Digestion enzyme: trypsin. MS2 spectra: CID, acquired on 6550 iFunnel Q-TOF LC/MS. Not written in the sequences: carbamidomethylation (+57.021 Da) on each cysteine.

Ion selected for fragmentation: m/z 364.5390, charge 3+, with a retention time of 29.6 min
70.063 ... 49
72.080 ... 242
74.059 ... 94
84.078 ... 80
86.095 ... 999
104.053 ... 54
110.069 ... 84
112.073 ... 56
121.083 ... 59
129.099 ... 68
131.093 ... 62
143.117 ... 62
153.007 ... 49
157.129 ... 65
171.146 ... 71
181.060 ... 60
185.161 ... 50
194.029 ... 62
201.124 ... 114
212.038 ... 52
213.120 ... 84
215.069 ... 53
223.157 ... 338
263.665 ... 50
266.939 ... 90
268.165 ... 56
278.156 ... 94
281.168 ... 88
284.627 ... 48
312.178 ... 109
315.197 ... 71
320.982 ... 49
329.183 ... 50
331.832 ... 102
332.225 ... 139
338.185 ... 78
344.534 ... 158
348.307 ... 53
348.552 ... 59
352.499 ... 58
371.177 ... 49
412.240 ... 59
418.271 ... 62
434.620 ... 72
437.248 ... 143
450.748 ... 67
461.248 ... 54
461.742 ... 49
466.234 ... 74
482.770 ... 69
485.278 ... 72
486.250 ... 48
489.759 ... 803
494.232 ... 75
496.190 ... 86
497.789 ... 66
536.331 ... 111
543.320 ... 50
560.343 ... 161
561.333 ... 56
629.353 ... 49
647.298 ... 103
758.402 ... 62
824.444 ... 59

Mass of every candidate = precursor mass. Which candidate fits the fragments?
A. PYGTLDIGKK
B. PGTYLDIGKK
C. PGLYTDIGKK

C fits best. The matched b and y ions number 6 for A, 6 for B and 8 for C.

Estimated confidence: probable, 85%
Fragment assignments:
70.06 Imm-P
74.06 y1(2+)
86.10 Imm-L/I
223.16 y4(2+)
268.17 b3
315.20 y3-NH3
332.23 y3
497.79 y9(2+)
543.32 y5-NH3
560.34 y5
647.30 b6
824.44 y7